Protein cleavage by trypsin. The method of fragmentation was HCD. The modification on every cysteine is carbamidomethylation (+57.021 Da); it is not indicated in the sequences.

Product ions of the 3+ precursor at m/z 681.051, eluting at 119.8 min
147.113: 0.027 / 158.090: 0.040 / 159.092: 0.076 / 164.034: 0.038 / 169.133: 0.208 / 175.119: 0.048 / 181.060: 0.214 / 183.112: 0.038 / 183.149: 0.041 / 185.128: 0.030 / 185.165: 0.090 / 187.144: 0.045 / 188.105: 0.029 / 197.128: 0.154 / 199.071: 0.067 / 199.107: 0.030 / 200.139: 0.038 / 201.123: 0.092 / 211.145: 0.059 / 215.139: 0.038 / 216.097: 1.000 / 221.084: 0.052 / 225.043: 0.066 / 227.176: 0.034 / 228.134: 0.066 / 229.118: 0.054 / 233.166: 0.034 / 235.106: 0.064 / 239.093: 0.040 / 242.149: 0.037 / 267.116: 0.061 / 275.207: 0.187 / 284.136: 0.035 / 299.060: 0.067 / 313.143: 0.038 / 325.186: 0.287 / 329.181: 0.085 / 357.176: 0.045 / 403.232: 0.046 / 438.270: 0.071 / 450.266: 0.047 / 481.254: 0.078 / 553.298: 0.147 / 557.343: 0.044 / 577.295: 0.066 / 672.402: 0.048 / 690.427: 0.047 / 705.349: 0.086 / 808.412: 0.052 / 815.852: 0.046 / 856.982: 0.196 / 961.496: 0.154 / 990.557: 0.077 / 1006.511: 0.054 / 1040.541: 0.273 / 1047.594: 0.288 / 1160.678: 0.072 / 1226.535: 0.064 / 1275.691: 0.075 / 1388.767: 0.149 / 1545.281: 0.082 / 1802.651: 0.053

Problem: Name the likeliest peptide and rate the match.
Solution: SQLPVQLDLGGMLTALEKK - 99%

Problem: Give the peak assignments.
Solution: y(1) (147.11), y(2) (275.21), y(9) (990.56), y(10) (1047.59), y(11) (1160.68), y(12) (1275.69), y(13) (1388.77), y(16)++ (856.98), b(2) (216.10), b(3) (329.18), y(6)-NH3 (672.40), b(2)-NH3 (199.07), a(2) (188.11), int. LGG (228.13), int. PVQ (325.19), int. QLD (357.18), int. QLPV (438.27), int. PVQLD (553.30)